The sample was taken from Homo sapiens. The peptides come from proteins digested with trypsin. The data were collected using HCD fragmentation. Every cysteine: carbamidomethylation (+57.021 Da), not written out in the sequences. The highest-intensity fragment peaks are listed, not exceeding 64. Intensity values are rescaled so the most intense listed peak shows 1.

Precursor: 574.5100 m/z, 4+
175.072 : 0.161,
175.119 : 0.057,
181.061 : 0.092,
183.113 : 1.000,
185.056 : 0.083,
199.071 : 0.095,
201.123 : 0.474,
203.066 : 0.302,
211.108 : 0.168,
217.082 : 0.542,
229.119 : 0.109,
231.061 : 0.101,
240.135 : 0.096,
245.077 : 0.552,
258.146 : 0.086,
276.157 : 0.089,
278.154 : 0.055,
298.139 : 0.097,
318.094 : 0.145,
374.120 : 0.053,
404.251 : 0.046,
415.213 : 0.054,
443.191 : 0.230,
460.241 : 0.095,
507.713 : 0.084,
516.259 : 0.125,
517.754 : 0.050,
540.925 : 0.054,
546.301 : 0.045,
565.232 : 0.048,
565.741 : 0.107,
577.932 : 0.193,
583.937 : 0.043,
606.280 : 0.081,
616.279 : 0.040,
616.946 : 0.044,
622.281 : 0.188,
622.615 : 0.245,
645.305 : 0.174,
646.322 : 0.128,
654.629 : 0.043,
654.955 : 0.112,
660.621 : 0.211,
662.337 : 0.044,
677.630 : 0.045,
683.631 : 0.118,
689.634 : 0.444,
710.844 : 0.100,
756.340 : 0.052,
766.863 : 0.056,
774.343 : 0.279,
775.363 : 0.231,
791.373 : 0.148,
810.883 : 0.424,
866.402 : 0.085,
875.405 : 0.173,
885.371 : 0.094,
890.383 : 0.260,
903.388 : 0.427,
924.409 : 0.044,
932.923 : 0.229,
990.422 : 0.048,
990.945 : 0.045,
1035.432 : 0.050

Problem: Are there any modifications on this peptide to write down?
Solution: None to report.

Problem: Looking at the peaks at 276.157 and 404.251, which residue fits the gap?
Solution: A gap of 128.094 fits lysine (K), residue mass 128.095.

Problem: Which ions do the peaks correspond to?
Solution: 276.157: y2, 404.251: y3, 662.337: y5, 791.373: y6, 460.241: y7(2+), 517.754: y8(2+), 646.322: y10(2+), 710.844: y11(2+), 775.363: y12(2+), 810.883: y13(2+), 540.925: y13(3+), 875.405: y14(2+), 583.937: y14(3+), 932.923: y15(2+), 622.281: y15(3+), 990.422: y16(2+), 660.621: y16(3+), 689.634: y17(3+), 229.119: b2, 258.146: y2-H2O, 516.259: y4-NH3, 645.305: y5-NH3, 774.343: y6-NH3, 766.863: y12-NH3(2+), 866.402: y14-H2O(2+), 924.409: y15-NH3(2+), 211.108: b2-H2O, 298.139: b3-H2O, 201.123: a2, 175.072: internal SD-CO, 185.056: internal SD-H2O, 203.066: internal SD, 217.082: internal DE-CO, 231.061: internal DD, 245.077: internal DE, 318.094: internal SDD, 622.615: y15(3+)+i

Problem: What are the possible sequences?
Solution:
1. EVSDDEAEEKEDKEEEKEK	fairly confident

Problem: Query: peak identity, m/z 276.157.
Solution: m/z 276.157 is assigned as y2, that is, the last 2 residues (EK), charge 1+.